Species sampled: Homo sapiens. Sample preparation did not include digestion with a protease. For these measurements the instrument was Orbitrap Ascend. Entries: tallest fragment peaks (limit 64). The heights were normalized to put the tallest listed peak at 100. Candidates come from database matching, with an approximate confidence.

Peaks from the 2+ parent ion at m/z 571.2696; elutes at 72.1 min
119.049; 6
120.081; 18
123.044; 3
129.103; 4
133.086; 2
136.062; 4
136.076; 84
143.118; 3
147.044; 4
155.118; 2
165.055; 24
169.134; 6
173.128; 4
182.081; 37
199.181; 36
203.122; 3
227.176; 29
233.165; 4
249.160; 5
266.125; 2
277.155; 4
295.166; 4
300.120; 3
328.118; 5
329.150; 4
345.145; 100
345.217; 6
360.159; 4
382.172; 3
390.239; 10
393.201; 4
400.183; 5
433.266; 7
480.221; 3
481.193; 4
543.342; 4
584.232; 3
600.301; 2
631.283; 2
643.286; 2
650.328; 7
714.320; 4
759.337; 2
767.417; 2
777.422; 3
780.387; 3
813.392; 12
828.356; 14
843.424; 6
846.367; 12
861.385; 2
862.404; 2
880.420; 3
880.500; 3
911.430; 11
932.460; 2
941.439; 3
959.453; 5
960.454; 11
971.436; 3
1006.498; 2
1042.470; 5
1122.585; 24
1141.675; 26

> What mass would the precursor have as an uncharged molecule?
1140.525 Da, found by subtracting 1.00728 from the m/z and multiplying the difference by 2.

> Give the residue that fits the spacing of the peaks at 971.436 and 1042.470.
That is a gap of 71.034, so it matches alanine (A) (residue mass 71.037).

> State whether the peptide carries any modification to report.
No.

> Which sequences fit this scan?
VADVHQYFY
Match probability: 0.99

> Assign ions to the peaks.
ion	m/z
Imm-Y	136.076
y1	182.081
Imm-F	120.081
b7	813.392
b8	960.454
b6	650.328
y8	1042.470
y2	329.150
a2	143.118
int. DVHQ	480.221
y7	971.436
a8	932.460
Likely interfering peptide: LMDPSSQSLY (2+), giving y2 295.166, b3 360.159, b7 759.337, b8 846.367, b9 959.453